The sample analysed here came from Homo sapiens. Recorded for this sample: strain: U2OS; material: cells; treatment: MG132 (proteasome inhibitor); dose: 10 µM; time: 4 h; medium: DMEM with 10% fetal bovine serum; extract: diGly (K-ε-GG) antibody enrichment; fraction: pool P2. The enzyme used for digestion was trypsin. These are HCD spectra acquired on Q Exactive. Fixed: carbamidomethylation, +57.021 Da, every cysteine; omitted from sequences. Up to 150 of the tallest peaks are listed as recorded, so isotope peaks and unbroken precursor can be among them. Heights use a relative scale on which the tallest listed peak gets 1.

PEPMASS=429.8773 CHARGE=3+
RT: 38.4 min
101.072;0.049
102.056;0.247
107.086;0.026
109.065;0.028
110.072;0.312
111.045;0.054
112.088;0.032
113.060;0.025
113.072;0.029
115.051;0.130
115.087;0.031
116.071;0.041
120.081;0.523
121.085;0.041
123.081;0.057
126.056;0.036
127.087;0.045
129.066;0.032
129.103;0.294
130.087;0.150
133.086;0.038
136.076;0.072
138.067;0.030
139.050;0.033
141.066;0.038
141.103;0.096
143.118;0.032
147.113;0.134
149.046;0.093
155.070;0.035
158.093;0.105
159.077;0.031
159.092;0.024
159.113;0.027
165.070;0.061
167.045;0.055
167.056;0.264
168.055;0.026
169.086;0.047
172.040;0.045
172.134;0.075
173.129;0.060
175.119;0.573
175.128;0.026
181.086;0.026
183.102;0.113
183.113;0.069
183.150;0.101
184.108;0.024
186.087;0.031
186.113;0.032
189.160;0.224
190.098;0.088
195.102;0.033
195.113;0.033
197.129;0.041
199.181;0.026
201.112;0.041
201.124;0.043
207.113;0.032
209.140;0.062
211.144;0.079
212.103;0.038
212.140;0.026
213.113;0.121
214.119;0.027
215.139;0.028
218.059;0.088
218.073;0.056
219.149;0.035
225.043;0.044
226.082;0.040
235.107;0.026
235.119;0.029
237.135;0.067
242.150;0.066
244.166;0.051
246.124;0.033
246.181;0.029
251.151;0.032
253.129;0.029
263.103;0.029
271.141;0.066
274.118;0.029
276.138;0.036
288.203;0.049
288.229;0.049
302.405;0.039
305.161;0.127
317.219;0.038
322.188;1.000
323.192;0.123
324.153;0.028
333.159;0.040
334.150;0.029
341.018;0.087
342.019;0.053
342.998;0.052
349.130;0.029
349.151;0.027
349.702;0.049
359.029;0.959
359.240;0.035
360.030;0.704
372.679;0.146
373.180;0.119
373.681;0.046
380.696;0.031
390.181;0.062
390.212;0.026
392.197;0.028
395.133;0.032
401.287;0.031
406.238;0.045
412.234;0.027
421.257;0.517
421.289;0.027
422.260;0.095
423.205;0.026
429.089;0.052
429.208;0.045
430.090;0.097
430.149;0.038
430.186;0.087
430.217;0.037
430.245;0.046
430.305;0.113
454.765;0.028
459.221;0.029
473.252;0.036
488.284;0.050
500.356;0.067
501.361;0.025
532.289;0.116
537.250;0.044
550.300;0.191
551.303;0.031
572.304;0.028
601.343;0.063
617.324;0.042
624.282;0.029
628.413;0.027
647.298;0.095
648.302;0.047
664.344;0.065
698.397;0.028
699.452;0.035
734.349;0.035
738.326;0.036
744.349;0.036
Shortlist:
* M[Oxidation]K[GG]FSNEVFR (prob. 99%)
Mods: oxidation on M1 and a diglycine remnant of ubiquitin on K2 | Molecular formula: C56H86N16O17S | Monoisotopic mass: 1286.6078 Da | Share of listed intensity explained: 32% | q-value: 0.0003 | Order taken from the database: M1-K2
Peak identities:
* 102.056 = imm(E)
* 112.088 = imm(R-NH3)
* 120.081 = imm(F)
* 121.085 = imm(F) isotope
* 158.093 = y1-NH3
* 175.119 = y1
* 305.161 = y2-NH3
* 322.188 = y2
* 323.192 = y2 isotope
* 349.151 = int. FSN
* 390.181 = b2
* 421.257 = y3
* 422.260 = y3 isotope
* 473.252 = b3-CH4SO
* 532.289 = y4-H2O
* 537.250 = b3
* 550.300 = y4
* 551.303 = y4 isotope
* 624.282 = b4
* 664.344 = y5
* 734.349 = y6-NH3
* 738.326 = b5